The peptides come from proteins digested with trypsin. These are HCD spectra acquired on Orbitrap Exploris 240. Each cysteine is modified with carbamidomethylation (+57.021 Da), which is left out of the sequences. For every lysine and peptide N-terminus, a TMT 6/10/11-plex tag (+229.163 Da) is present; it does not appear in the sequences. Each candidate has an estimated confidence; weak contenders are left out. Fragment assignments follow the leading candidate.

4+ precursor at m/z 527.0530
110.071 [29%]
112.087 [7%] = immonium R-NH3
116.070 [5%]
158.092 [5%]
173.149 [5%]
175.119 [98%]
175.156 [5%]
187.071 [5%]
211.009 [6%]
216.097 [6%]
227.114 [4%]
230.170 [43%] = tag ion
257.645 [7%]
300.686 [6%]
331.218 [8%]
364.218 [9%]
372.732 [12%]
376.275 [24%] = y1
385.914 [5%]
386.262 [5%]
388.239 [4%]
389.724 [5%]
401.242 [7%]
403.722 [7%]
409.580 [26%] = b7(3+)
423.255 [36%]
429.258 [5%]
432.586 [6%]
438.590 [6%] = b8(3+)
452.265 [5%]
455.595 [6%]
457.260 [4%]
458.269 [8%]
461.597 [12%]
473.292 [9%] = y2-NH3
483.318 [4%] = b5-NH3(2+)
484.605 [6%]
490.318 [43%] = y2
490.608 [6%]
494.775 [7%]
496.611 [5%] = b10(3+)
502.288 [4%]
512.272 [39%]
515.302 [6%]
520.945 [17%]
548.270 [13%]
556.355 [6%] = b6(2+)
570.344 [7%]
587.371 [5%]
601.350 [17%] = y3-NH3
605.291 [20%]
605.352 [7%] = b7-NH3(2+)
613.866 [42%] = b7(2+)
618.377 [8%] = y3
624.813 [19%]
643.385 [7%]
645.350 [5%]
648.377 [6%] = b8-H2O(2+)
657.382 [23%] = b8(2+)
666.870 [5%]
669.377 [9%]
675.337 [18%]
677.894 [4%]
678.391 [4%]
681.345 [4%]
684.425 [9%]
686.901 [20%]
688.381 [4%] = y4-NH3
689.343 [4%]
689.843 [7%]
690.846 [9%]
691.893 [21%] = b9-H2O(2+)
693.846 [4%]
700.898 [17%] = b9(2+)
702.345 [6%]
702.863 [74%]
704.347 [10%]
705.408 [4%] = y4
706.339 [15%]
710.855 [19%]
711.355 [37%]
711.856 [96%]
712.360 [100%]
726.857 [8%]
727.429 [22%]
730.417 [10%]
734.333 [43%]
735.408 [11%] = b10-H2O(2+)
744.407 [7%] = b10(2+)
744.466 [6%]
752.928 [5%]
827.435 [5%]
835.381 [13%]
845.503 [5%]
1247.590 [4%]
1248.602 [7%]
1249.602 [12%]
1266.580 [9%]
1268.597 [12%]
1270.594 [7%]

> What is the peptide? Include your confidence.
1) KRPAAEDSSSQNK (prob. 0.99)

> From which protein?
Cyclin-dependent kinase inhibitor 1B (Cdkn1b, P46414), residues 153 to 165.